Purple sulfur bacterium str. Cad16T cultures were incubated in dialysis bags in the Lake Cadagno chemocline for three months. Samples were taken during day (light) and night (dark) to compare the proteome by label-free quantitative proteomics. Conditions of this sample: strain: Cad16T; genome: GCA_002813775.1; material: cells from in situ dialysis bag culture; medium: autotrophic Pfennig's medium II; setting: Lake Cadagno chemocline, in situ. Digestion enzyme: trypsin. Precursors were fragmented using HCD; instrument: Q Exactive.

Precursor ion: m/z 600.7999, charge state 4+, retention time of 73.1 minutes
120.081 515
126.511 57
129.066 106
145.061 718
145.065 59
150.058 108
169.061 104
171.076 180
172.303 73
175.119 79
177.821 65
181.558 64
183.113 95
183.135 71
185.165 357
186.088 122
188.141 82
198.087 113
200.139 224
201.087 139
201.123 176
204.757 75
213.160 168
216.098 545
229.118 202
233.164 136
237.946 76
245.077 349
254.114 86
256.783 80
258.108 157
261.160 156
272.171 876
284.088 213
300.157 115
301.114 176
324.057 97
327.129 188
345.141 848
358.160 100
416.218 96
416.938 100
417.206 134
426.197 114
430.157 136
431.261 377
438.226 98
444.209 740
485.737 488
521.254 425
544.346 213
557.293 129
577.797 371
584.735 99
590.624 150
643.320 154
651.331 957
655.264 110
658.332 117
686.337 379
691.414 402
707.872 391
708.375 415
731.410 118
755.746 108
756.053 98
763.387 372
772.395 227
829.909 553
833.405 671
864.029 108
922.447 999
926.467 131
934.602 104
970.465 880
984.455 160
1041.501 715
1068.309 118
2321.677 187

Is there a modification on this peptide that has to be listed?
Modifications to report: none.

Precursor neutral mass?
The neutral mass is 2399.170 Da, from (m/z − 1.00728) × 4.

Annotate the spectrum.
175.119,y1+
272.171,y2+
686.337,y5+
833.405,y6+
417.206,y6++
970.465,y7+
485.737,y7++
1041.501,y8+
521.254,y8++
577.797,y9++
651.331,y10++
707.872,y11++
772.395,y12++
829.909,y13++
922.447,y15++
145.061,b2+
216.098,b3+
345.141,b4+
444.209,b5+
557.293,b6+
763.387,y12-H2O++
198.087,b3-H2O+
327.129,b4-H2O+
426.197,b5-H2O+
129.066,GA internal
185.165,VI-CO internal
186.088,GQ internal
201.087,AE internal
201.123,EV-CO internal
213.160,VI internal
229.118,EV internal
233.164,LF-CO internal
245.077,DE internal
258.108,GAE internal
261.160,LF internal
300.157,AEV internal
301.114,GQD internal
358.160,DEL internal
430.157,GQDE internal
120.081,imm(F)
708.375,y11++ M+1

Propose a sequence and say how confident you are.
SGAEVIGQDELFLAHFNYHPR, 99%

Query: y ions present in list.
y1, y2, y5, y6, y7, y8, y9, y10, y11, y12, y13 and y15.

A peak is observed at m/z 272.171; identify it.
What appears at m/z 272.171 is y2+, namely the last 2 residues (PR), charge 1+.

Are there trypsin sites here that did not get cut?
No missed sites.

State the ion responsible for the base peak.
The peak at m/z 922.447 is the ion y15++, which here means the last 15 residues (GQDELFLAHFNYHPR), charge 2+.